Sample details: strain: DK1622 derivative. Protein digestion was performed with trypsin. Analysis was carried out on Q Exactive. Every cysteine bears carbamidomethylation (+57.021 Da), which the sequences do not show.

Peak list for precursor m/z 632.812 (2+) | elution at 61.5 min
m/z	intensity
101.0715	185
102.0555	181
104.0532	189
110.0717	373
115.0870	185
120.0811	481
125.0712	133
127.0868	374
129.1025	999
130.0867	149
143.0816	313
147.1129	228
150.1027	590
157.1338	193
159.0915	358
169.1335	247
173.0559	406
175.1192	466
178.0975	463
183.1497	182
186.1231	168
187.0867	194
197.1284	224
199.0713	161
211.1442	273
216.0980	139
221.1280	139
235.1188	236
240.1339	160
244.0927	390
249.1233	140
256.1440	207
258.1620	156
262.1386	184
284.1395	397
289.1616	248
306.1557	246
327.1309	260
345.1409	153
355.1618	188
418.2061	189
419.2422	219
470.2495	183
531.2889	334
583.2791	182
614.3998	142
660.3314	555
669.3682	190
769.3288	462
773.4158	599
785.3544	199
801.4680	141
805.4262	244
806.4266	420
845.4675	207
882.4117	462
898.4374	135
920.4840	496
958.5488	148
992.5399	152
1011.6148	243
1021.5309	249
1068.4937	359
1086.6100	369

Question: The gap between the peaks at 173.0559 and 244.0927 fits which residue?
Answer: Peak-to-peak difference 71.0368; matches alanine (A), residue mass 71.0371.

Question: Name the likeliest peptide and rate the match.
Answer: DGATFLELEGGR (0.99)

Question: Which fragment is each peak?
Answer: y1 (175.1192), y3 (289.1616), y4 (418.2061), y5 (531.2889), y6 (660.3314), y7 (773.4158), y8 (920.4840), y9 (1021.5309), b2 (173.0559), b3 (244.0927), b4 (345.1409), b4-H2O (327.1309), a3 (216.0980), imm E (102.0555), imm F (120.0811)

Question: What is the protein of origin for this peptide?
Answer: Homoserine kinase (thrB, Q1D9D0), residues 86 to 97.

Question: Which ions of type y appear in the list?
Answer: y1, y3, y4, y5, y6, y7, y8 and y9.

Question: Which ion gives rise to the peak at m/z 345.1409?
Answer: That peak, m/z 345.1409, is b4: the first 4 residues (DGAT), charge 1+.